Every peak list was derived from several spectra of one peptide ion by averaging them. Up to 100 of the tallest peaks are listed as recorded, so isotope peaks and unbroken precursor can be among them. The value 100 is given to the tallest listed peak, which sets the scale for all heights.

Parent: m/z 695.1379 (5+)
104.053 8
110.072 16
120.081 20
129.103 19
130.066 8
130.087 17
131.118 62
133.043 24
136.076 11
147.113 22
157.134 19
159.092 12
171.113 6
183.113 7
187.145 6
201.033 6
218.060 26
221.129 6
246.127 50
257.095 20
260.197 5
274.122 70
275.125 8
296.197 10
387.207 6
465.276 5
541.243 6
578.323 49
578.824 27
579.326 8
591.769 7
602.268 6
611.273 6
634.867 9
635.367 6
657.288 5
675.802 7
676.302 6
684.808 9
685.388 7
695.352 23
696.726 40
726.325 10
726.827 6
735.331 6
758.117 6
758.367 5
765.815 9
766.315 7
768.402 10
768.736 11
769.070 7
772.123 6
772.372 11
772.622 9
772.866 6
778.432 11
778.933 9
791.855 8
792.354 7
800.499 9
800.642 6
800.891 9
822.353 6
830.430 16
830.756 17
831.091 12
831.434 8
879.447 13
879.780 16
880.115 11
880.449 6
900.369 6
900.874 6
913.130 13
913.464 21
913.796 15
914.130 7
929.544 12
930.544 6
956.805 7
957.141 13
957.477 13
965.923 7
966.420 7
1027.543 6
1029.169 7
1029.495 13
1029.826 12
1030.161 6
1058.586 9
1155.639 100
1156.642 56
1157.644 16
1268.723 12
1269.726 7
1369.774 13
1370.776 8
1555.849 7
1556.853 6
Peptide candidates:
1. LC[Carbamidomethyl]LGC[Carbamidomethyl]MTFGEPDRGNHAWTLPEESSRPIIK: 99%
PTMs: carbamidomethylation on C2 and carbamidomethylation on C5 | Theoretical neutral mass: 3470.6534 Da | Residues whose order the peaks leave open: L1-C2, G4-C5, G9-E10, P11-A17, S24-P27
Peak annotations: {"104.053": "imm M", "110.072": "imm H", "120.081": "imm F", "129.103": "y1-H2O", "130.087": "y1-NH3", "133.043": "imm C(cam)", "147.113": "y1", "159.092": "imm W", "171.113": "int LG", "187.145": "y3²⁺", "218.060": "int GC[Carbamidomethyl]", "246.127": "a2", "260.197": "y2", "274.122": "b2", "275.125": "b2 iso1", "387.207": "b3", "465.276": "y8²⁺", "578.323": "y10²⁺", "578.824": "y10²⁺ iso1", "579.326": "y10²⁺ iso2", "634.867": "y11²⁺", "635.367": "y11²⁺ iso1", "685.388": "y12²⁺", "768.402": "y20³⁺", "768.736": "y20³⁺ iso1", "769.070": "y20³⁺ iso2", "778.432": "y13²⁺", "778.933": "y13²⁺ iso1", "800.499": "y7", "830.430": "y22³⁺", "830.756": "y22³⁺ iso1", "831.091": "y22³⁺ iso2", "831.434": "y22³⁺ iso3", "879.447": "y23³⁺", "879.780": "y23³⁺ iso1", "880.115": "y23³⁺ iso2", "880.449": "y23³⁺ iso3", "913.130": "y24³⁺", "913.464": "y24³⁺ iso1", "913.796": "y24³⁺ iso2", "914.130": "y24³⁺ iso3", "929.544": "y8", "930.544": "y8 iso1", "956.805": "y25³⁺", "957.141": "y25³⁺ iso1", "957.477": "y25³⁺ iso2", "1029.169": "y27³⁺", "1029.495": "y27³⁺ iso1", "1029.826": "y27³⁺ iso2", "1030.161": "y27³⁺ iso3", "1058.586": "y9", "1155.639": "y10", "1156.642": "y10 iso1", "1157.644": "y10 iso2", "1268.723": "y11", "1269.726": "y11 iso1", "1369.774": "y12", "1370.776": "y12 iso1", "1555.849": "y13", "1556.853": "y13 iso1"}

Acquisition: The biological source of the sample is Escherichia coli. Note that fragmentation was by HCD.